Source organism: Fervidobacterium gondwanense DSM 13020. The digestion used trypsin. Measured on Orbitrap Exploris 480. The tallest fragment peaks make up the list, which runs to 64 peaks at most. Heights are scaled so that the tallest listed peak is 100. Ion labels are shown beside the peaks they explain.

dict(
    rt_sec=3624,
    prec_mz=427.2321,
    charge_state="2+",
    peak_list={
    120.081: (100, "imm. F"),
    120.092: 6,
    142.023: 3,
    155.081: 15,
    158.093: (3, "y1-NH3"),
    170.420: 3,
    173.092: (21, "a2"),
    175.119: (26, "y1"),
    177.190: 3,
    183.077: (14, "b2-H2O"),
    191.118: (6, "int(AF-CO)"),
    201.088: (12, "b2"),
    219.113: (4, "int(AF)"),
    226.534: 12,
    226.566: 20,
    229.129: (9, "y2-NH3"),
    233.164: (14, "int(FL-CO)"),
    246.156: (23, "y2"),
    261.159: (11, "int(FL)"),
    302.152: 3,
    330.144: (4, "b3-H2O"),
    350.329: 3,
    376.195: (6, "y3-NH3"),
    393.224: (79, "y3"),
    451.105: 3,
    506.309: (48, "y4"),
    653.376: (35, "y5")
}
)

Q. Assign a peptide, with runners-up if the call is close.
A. EAFLFAR
Confidence: 99%

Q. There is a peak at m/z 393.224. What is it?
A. The peak at m/z 393.224 belongs to y3, i.e. the last 3 residues (FAR), charge 1+.

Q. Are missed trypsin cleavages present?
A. No.

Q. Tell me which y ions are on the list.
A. y1, y2, y3, y4 and y5.

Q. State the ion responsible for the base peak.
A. You are looking at imm. F at m/z 120.081, which corresponds to the immonium ion of phenylalanine.